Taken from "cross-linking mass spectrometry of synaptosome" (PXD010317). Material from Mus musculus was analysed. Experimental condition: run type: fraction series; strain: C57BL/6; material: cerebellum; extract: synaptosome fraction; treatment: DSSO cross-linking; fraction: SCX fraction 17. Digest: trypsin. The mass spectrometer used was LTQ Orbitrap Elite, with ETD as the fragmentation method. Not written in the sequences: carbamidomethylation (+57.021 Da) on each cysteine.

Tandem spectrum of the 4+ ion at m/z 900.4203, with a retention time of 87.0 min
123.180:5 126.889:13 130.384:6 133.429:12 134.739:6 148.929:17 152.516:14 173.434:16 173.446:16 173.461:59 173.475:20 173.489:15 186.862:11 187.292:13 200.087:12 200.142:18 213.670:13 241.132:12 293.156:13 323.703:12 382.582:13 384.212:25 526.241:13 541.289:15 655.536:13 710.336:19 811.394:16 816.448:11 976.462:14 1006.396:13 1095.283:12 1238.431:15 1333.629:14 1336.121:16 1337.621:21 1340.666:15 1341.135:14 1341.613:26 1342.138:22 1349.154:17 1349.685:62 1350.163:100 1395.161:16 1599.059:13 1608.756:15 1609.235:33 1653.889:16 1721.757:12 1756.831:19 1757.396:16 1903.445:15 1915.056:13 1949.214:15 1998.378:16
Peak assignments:
384.212	z3
710.336	z5
811.394	z6
1337.621	c26++
1395.161	c27++
1608.756	c30++
Candidate peptides:
* ERDTDRAASSVPETPTAVPAASSSSWDTYYQPR [possible]